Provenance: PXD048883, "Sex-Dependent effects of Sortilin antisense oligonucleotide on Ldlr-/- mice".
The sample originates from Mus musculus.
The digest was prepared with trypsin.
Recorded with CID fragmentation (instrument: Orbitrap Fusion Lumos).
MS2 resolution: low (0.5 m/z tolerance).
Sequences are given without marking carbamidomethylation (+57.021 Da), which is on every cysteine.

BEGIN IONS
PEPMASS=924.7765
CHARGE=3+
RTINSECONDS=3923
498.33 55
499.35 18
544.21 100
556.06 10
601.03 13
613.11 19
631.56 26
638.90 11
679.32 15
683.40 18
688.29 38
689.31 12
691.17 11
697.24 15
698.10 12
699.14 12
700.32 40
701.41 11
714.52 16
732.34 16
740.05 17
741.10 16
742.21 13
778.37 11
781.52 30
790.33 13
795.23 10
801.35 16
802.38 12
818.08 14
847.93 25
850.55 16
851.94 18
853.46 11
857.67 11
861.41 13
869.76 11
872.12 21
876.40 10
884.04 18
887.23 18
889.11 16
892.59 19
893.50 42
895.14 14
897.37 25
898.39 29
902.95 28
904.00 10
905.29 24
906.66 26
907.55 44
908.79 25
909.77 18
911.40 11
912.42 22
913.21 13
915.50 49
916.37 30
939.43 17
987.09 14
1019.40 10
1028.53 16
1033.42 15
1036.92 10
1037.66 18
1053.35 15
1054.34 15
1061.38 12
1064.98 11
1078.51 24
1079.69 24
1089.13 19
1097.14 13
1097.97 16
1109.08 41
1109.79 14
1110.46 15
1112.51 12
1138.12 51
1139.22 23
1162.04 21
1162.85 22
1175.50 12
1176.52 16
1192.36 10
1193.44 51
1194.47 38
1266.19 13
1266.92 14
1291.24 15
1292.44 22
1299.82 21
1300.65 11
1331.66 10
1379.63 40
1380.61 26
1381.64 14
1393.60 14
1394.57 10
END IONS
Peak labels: y(4) (498.33); y(6) +SD (700.32); y(7) +T (801.35); y(8) +N (915.50); y(9) +Y (1078.51); y(10) +D (1193.44); y(12) +SV (1379.63); y(13)^2 +V (740.05); y(23)^2 (1266.19); b(9) (1053.35); b(10) +G (1110.46); b(13) +PSV (1393.60); b(13)^2 (697.24); b(15)^2 +SV (790.33); b(16)^2 +D (847.93); b(19)^2 +YNT (1036.92); b(21)^2 +SD (1138.12); b(24)^2 +PLI (1299.82); y(8)-NH3 (898.39); y(10)-H2O (1175.50); y(10)-NH3 (1176.52); b(13)-H2O^2 (688.29); y(4) M+1 (499.35); y(6) M+1 (701.41); y(8) M+1 (916.37); y(10) M+1 (1194.47); y(12) M+1 (1380.61); b(13) M+1 (1394.57)
Best candidate: IQGMEHLEN(+0.98)GPSVSVDYNTSDPLIR
Certainty: 0.65
Lower-ranked matches: IQ(+0.98)GMEHLENGPSVSVDYNTSDPLIR (0.25)
Source protein: Tensin-1 (Tns1, E9Q0S6)
Protein's organism: Mus musculus
Neutral mass: 2771.308 Da